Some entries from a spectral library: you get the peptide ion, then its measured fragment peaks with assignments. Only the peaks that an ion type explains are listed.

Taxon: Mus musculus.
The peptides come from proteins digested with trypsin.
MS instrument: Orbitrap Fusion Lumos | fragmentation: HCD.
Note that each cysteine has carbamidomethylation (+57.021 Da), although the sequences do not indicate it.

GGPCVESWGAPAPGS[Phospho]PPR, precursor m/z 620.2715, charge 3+
[155.081,12%] = internal GP
[159.092,13%] = immonium W
[169.097,27%] = internal AP
[175.118,14%] = y(1)
[219.628,10%] = y(4)-H3PO4++
[226.119,7%] = internal GAP
[240.134,11%] = internal APA
[296.663,20%] = y(6)-H3PO4++
[345.652,81%] = y(6)++
[352.194,7%] = y(3)-NH3
[369.226,50%] = y(3)
[429.695,11%] = y(8)++
[443.211,8%] = a(5)
[471.197,7%] = b(5)
[495.268,10%] = y(5)-H3PO4
[592.321,100%] = y(6)-H3PO4
[663.360,13%] = y(7)-H3PO4
[690.298,62%] = y(6)
[760.407,63%] = y(8)-H3PO4
[858.388,33%] = y(8)
[912.366,12%] = b(9)-H2O
[930.383,9%] = b(9)
[1001.420,15%] = b(10)
Certainty: confident

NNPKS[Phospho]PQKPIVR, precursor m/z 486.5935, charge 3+
[175.119,45%] = y(1)
[212.066,24%] = b(2)-NH3
[229.093,12%] = b(2)
[242.669,9%] = y(4)++
[419.271,28%] = y(7)++
[453.783,15%] = y(8)-H3PO4++
[454.243,11%] = b(4)
[484.325,100%] = y(4)
[566.354,37%] = y(10)-H3PO4++
[612.419,10%] = y(5)
[615.342,41%] = y(10)++
[837.530,27%] = y(7)
[906.555,22%] = y(8)-H3PO4
Certainty: confident

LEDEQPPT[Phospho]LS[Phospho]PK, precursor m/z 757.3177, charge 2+
[129.102,100%] = y(1)-H2O
[130.086,22%] = y(1)-NH3
[147.113,30%] = y(1)
[215.139,42%] = a(2)
[243.134,24%] = b(2)
[244.166,22%] = y(2)
[358.161,21%] = b(3)
[373.135,27%] = internal DEQ
[411.168,17%] = y(3)
[487.204,14%] = b(4)
[607.284,27%] = y(5)-H3PO4
[801.392,81%] = y(7)-H3PO4
[899.376,36%] = y(7)
[1173.514,14%] = y(10)-H3PO4
Certainty: confident

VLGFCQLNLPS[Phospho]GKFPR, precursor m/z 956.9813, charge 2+
[175.119,22%] = y(1)
[213.160,10%] = b(2)
[270.182,18%] = b(3)
[272.173,33%] = y(2)
[419.239,13%] = y(3)
[604.354,11%] = y(5)
[770.430,100%] = y(7)-H3PO4
[868.419,8%] = y(7)
[883.512,17%] = y(8)-H3PO4
[907.991,24%] = parent-H3PO4++
[997.552,33%] = y(9)-H3PO4
[1110.630,20%] = y(10)-H3PO4
[1238.710,14%] = y(11)-H3PO4
[1398.717,22%] = y(12)-H3PO4
[1602.808,15%] = y(14)-H3PO4
Certainty: confident